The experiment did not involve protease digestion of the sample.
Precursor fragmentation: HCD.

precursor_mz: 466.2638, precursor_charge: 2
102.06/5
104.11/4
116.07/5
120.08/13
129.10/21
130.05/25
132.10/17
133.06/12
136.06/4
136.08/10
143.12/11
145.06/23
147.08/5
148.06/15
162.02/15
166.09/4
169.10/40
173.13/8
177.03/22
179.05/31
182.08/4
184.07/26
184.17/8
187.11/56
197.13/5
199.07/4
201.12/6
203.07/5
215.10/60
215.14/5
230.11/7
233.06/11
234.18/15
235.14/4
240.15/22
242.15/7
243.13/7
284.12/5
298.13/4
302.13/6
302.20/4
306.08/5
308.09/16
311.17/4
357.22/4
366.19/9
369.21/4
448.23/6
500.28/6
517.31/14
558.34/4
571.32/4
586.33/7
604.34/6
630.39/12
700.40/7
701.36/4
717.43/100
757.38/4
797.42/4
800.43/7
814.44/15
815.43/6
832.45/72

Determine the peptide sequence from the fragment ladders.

With a charge of 2+, the precursor at m/z 466.2638 amounts to 930.513 Da as a neutral molecule.

From a start of water plus a proton (19.018), the y ions read from the C-terminal end:
y1 132.10: +113.08 = L/I
y(n) 517.31: +385.21 = residues not identified by this step
y(n) 630.39: +113.08 = L/I
y(n) 717.43: +87.04 = S
y(n) 832.45: +115.02 = D
Difference between MH+ and the last y ion: 99.07 = V

Take a proton (1.007) as the start and read the b series from the N-terminus:
b2 215.10: +214.09 = a gap that fits D + V (order open)
b3 302.13: +87.03 = S
b5 571.32: +269.19 = a gap that fits L/I + R (order open)
b7 800.43: +229.11 = a gap that fits Q + T (order open)
Gap from the last b ion to MH+ - H2O: 113.08 = L/I

Between the cleavages of b 571.32 and y 517.31, by the precursor mass: 156.10 = R

These singly charged ions give only part of the sequence: VDSLR<gap 229.11>L. L is written for L/I.

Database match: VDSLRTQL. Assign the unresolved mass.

229.11 = TQ (calculated 229.106)
The peptide's calculated mass is 930.513 Da.

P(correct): 99%
Labelled peaks:
* 132.10 = y1
* 173.13 = int SL-CO
* 187.11 = a2
* 201.12 = int SL
* 203.07 = int DS
* 215.10 = b2
* 230.11 = int TQ
* 242.15 = y2-H2O
* 243.13 = y2-NH3
* 284.12 = b3-H2O
* 302.13 = b3
* 357.22 = int SLR
* 500.28 = y4-NH3
* 517.31 = y4
* 571.32 = b5
* 630.39 = y5
* 700.40 = y6-NH3
* 717.43 = y6
* 800.43 = b7
* 814.44 = y7-H2O
* 815.43 = y7-NH3
* 832.45 = y7